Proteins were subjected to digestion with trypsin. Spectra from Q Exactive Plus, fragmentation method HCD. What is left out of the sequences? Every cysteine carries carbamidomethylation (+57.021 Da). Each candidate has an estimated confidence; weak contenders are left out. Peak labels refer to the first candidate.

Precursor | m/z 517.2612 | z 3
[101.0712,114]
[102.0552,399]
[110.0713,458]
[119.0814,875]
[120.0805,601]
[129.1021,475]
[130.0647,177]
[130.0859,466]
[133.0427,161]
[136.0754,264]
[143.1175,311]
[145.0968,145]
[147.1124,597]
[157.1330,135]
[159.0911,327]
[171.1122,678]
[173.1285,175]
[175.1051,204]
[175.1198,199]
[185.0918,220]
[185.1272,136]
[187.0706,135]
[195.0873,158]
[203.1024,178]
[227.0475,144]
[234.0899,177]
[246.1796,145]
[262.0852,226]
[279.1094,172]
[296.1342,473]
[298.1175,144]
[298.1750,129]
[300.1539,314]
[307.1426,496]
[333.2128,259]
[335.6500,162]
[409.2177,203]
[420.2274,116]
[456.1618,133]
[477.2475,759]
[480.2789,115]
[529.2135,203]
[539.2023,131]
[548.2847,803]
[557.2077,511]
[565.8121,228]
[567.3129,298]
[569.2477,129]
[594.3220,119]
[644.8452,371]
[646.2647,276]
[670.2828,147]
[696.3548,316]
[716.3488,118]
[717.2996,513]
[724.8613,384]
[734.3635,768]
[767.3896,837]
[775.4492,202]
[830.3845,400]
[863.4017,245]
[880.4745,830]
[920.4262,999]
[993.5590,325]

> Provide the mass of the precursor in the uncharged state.
1548.762 Da, the result of (m/z minus 1.00728) times 3.

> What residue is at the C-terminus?
The residue is lysine (K).

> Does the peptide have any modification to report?
The answer is no.

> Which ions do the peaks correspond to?
imm E at 102.0552 | imm H at 110.0713 | imm F at 120.0805 | y1-H2O at 129.1021 | y1-NH3 at 130.0859 | imm C(cam) at 133.0427 | y1 at 147.1124 | a2 at 234.0899 | y2 at 246.1796 | b2 at 262.0852 | b5++ at 279.1094 | internal-TGH at 296.1342 | y3 at 333.2128 | b6++ at 335.6500 | internal-TGHI at 409.2177 | internal-CTGH at 456.1618 | y4 at 480.2789 | a5 at 529.2135 | b5-H2O at 539.2023 | b5 at 557.2077 | y10++ at 565.8121 | y5 at 567.3129 | y11++ at 594.3220 | y12++ at 644.8452 | y6 at 696.3548 | y13-NH3++ at 716.3488 | y13++ at 724.8613 | y7 at 767.3896 | y8 at 880.4745 | y9 at 993.5590

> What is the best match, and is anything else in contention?
TCTGHILAESFSVK (secure)

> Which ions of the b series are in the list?
b2, b5 and b6.

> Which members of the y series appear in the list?
y1, y2, y3, y4, y5, y6, y7, y8, y9, y10, y11, y12 and y13.

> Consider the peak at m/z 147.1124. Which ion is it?
The peak at m/z 147.1124 is y1: the last residue (K), charge 1+.